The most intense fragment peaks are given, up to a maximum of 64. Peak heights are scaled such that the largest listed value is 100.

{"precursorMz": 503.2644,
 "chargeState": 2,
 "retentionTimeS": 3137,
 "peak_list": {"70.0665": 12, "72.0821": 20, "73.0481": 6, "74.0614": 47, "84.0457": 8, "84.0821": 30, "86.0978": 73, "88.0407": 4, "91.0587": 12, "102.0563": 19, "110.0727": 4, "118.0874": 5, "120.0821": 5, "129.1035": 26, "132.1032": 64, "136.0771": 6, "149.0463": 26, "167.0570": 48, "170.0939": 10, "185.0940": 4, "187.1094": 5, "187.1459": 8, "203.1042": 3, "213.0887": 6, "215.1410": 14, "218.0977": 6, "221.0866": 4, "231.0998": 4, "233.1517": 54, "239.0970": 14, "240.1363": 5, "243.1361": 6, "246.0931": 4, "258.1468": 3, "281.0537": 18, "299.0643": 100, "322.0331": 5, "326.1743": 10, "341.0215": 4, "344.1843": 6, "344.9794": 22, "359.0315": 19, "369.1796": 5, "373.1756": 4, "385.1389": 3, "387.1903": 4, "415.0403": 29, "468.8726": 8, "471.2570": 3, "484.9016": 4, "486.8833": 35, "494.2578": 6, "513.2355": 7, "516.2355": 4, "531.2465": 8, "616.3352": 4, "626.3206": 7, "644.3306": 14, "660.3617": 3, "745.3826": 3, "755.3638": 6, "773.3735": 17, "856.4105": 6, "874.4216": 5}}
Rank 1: KEDGTLETL [99%]
Modified residues: none | Elemental formula: C42H72N10O18 | Precursor mass error: +11.6 ppm | Intensity explained: 45% | Bond coverage: 6 of 8 | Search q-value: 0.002 | Protein match: HEAT repeat-containing protein 3 (HEATR3, Q7Z4Q2) | Residues: 572-580 | Neutral mass: 1004.514 Da | Order not fixed by the main ion series: K1-E2, G4-T5
Ions assigned: imm. T 74.0614; imm. E-H2O 84.0457; imm. K-NH3 84.0821; imm. L/I 86.0978; imm. D 88.0407; imm. E 102.0563; y1 132.1032; y2-H2O 215.1410; y2 233.1517; b2-H2O 240.1363; b2 258.1468; y3-H2O 344.1843; b3 373.1756; b7^2+ 387.1903; p-H2O^2+ 494.2578; b5-H2O 513.2355; b5 531.2465; a6 616.3352; b6-H2O 626.3206; b6 644.3306; a7 745.3826; b7-H2O 755.3638; b7 773.3735; b8-H2O 856.4105; b8 874.4216

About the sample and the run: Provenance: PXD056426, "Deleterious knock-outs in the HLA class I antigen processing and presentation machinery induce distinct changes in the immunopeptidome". Sample source (organism): Homo sapiens. Recorded for this sample: strain: HAP1; material: cultured cells; extract: HLA class I immunopeptides (W6/32 immunoprecipitation). Undigested sample; no protease applied. Instrument used: Q Exactive HF. Fragmentation used: HCD.